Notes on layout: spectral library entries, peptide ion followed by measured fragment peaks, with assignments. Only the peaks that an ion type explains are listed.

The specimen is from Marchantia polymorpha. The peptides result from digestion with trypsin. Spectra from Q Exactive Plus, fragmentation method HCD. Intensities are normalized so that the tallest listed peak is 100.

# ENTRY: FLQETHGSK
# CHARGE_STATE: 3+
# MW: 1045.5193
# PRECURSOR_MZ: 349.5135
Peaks
ion at 101.071, 6 imm. Q
ion at 102.055, 11 imm. E
ion at 110.072, 12 imm. H
ion at 120.081, 100 imm. F
ion at 129.102, 23 y1-H2O
ion at 130.086, 9 y1-NH3
ion at 147.113, 16 y1
ion at 214.616, 3 y4(2+)
ion at 233.165, 14 a2
ion at 234.144, 4 y2
ion at 291.165, 8 y3
ion at 384.685, 10 y7-H2O(2+)
ion at 385.177, 19 y7-NH3(2+)
ion at 393.685, 3 y7(2+)
ion at 428.223, 3 y4
ion at 529.272, 5 y5
ion at 658.311, 4 y6
Assignment confidence: high